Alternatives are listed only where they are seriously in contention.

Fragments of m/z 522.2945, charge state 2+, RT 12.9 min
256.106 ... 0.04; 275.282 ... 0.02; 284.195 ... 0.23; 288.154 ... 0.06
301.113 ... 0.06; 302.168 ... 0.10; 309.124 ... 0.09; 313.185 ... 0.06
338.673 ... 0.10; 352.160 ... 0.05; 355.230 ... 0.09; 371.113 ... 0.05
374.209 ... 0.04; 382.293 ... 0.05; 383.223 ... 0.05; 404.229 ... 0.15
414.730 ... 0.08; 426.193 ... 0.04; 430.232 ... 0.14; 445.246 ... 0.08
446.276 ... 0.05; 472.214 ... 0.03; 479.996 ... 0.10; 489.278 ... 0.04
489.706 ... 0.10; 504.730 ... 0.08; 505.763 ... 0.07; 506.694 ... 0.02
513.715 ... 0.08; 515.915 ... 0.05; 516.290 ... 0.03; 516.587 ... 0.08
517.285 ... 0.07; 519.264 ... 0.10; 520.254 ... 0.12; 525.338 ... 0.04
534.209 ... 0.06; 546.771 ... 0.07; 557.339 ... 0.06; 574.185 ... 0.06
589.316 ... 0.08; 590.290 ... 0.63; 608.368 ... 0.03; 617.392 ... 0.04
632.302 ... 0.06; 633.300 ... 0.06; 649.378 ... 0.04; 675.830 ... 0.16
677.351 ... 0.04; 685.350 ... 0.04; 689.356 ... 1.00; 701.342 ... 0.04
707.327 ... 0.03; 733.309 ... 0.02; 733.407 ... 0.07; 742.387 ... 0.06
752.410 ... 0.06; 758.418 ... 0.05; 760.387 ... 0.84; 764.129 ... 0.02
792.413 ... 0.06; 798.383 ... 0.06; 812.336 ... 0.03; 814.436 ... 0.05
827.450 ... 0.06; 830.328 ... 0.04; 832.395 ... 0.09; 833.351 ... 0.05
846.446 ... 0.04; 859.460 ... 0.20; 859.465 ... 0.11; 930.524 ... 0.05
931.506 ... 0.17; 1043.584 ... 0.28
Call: IAVAVADTQR [confident]
PTMs: none
Elemental formula: C44H78N14O15
Monoisotopic mass: 1042.5771 Da
Precursor error: -2.5 ppm
Intensity explained: 47%
Backbone bonds with an ion: 6 of 9
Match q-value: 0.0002
Measured neutral mass: 1042.574 Da
Residues whose order the peaks leave open: I1-A2, T8-R10
Peak assignments: y3 +TQR (404.229), y5 +AD (590.290), y6 +V (689.356), y7 +A (760.387), y8 +V (859.465), y8^2 (430.232), b3 +IAV (284.195), b4 +A (355.230), b6 +VA (525.338), y7-H2O (742.387), parent (1043.584)

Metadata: In terms of species, the sample is from Nicotiana benthamiana. The sample was digested using trypsin.